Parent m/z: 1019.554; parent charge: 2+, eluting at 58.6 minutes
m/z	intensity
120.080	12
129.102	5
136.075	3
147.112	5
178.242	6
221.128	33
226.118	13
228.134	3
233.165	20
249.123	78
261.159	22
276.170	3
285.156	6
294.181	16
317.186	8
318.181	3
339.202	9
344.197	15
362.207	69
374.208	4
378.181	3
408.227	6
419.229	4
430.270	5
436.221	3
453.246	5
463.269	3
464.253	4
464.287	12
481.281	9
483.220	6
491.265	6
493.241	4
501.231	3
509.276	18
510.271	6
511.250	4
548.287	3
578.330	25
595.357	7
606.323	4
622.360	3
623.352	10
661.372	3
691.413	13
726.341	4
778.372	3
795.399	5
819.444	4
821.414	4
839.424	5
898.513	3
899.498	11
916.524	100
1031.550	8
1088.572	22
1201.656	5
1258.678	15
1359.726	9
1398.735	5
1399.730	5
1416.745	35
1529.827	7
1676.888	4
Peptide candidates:
1. TFLFIGTGLGDPQINGIFK (confidence 99%)
Modifications: none; Molecular formula: C97H148N22O26; Theoretical neutral mass: 2037.0935 Da; Intensity explained: 87%; Order not fixed by the main ion series: T1-F2, P12-Q13, G16-I17
Explained peaks:
120.080	12	Imm-F
129.102	5	y1-H2O
136.075	3	?
147.112	5	y1
178.242	6	?
221.128	33	a2
226.118	13	int. PQ
228.134	3	int. IN
233.165	20	int. FL-CO
249.123	78	b2
261.159	22	int. FL
276.170	3	y2-H2O
285.156	6	int. ING
294.181	16	y2
317.186	8	?
318.181	3	int. FIG
339.202	9	int. PQI
344.197	15	b3-H2O
362.207	69	b3
374.208	4	?
378.181	3	?
408.227	6	int. FLF
419.229	4	int. FIGT
430.270	5	?
436.221	3	?
453.246	5	int. PQIN
463.269	3	?
464.253	4	?
464.287	12	y4
481.281	9	a4
483.220	6	?
491.265	6	b4-H2O
493.241	4	?
501.231	3	?
509.276	18	b4
510.271	6	?
511.250	4	?
548.287	3	?
578.330	25	y5
595.357	7	?
606.323	4	?
622.360	3	b5
623.352	10	int. PQINGI
661.372	3	b6-H2O
691.413	13	y6
726.341	4	?
778.372	3	?
795.399	5	?
819.444	4	b8-H2O
821.414	4	?
839.424	5	?
898.513	3	?
899.498	11	y8-NH3
916.524	100	y8
1031.550	8	y9
1088.572	22	y10
1201.656	5	y11
1258.678	15	y12
1359.726	9	y13
1398.735	5	y14-H2O
1399.730	5	y14-NH3
1416.745	35	y14
1529.827	7	y15
1676.888	4	y16

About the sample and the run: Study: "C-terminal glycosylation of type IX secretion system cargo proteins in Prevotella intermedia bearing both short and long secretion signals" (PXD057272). Derived from Prevotella intermedia ATCC 25611 = DSM 20706. Anaerobic culture 24 h; membrane, vesicle and culture fluid fractions; partial TFMS deglycosylation; SDS-PAGE into 12 gel segments, in-gel trypsin digestion; nanoLC-MS/MS on Orbitrap Fusion Lumos with FAIMS (-25/-45 V), HCD and targeted CID. Conditions of this sample: strain: ATCC 25611; medium: brain-heart infusion and tryptic soy broth with hemin, vitamin K and cysteine; time: 24 h growth. enzyme=trypsin. Instrument: Orbitrap Fusion Lumos.